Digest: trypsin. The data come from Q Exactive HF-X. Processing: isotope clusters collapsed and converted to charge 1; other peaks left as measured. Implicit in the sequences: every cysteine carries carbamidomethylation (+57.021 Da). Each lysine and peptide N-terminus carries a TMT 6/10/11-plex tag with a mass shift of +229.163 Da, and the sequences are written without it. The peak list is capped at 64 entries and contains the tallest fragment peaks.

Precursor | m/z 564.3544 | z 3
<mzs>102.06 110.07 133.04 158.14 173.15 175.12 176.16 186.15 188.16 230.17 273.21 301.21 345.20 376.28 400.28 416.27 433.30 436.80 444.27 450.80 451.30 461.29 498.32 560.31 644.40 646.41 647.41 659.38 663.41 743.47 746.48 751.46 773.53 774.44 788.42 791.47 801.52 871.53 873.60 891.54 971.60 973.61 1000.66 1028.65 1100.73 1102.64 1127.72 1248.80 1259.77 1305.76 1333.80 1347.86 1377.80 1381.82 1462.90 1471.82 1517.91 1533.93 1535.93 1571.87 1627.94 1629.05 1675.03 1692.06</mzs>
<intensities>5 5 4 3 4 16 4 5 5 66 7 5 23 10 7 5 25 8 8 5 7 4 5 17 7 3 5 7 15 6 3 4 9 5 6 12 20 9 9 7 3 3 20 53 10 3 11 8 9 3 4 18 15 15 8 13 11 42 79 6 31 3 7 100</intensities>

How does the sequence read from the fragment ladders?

With a charge of 3+, the precursor at m/z 564.3544 amounts to 1690.041 Da as a neutral molecule.

y-ion ladder, read starting at the C-terminus, from H2O plus a proton (19.018):
y1 376.28: +357.26 = K(+229.16)
y2 433.30: +57.02 = G
y4 663.41: +230.11 = a gap (could be E + T, or M + V, in either order)
y5 791.47: +128.06 = Q
Intact peptide (MH+) less the final y ion: 899.58 = residues not identified by this step

b series, read from the N-terminus, beginning at a proton (1.007):
b1 345.20: +344.19 = D with the terminal +229.16
b2 444.27: +99.07 = V
b3 801.52: +357.25 = K(+229.16)
b5 1028.65: +227.13 = a gap (could be A + R, or L/I + N, or Q + V, in either order)
b6 1127.72: +99.07 = V
Last b -> MH+ - H2O (whole peptide): 545.32 = residues not identified by this step

Joining the ladders at b 801.52 and y 791.47: 99.07 = V
Joining the ladders at b 1127.72 and y 433.30: 131.04 = M

Peptide matched to the spectrum: DVKVQVMGK, computed mass 1690.042 Da.

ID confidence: confident
Peak assignments:
ion	m/z
cleaved tag	230.17
b1	345.20
y1	376.28
a2	416.27
y2	433.30
b2	444.27
b4++	450.80
y4	663.41
a3	773.53
y5-NH3	774.44
y5	791.47
b3	801.52
a5	1000.66
b5	1028.65
b6	1127.72